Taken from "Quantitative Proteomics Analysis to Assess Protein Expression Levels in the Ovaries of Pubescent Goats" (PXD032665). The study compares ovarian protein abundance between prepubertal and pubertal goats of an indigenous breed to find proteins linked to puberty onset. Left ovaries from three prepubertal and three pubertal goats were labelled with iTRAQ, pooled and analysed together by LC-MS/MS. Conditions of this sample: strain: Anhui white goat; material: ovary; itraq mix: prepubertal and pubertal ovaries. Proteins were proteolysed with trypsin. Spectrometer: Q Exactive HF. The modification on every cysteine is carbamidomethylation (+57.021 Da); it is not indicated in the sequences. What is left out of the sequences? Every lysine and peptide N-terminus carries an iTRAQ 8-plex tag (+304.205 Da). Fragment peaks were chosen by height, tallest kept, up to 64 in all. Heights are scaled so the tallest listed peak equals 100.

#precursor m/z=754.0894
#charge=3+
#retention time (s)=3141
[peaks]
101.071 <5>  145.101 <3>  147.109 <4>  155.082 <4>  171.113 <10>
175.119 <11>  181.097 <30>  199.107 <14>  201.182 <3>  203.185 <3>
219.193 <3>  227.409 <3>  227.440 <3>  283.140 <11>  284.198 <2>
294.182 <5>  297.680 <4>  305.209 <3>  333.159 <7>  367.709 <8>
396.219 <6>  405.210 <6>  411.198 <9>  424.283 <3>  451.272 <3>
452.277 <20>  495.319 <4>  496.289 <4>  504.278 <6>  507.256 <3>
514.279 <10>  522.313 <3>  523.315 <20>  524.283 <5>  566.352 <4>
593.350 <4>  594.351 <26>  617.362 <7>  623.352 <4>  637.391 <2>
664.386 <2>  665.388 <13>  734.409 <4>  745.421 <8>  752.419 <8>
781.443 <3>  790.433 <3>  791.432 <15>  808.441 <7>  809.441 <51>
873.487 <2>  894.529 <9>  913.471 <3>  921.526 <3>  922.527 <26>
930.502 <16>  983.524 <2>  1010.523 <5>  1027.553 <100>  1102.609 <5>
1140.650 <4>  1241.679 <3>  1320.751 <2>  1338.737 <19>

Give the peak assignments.
y1 +R (175.119), y3 +TE (405.210), y4 +V (504.278), y5 +L (617.362), y6 +Q (745.421), y7 +Q (873.487), y8 +G (930.502), y9 +P (1027.553), y9++ (514.279), y10 +I (1140.650), y11 +T (1241.679), y12 +P (1338.737), b1 +F (452.277), b2 +A (523.315), b3 +A (594.351), b4 +A (665.388), b5 +S (752.419), b6 +G (809.441), b7 +I (922.527), y8-NH3 (913.471), y9-NH3 (1010.523), y12-H2O (1320.751), b5-H2O (734.409), b6-H2O (791.432), b9-H2O (1102.609), a1 (424.283), a2 (495.319), a3 (566.352), a7 (894.529), PG internal (155.082), GI internal (171.113), PT-H2O internal (181.097), PT internal (199.107), PGQ internal (283.140), PGQQ internal (411.198), PGQQL internal (524.283), PGQQLV internal (623.352), imm. Q (101.071)

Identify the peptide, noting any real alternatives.
1. FAAASGIPTIPGQQLVTER [near certain, 99%]

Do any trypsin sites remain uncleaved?
No.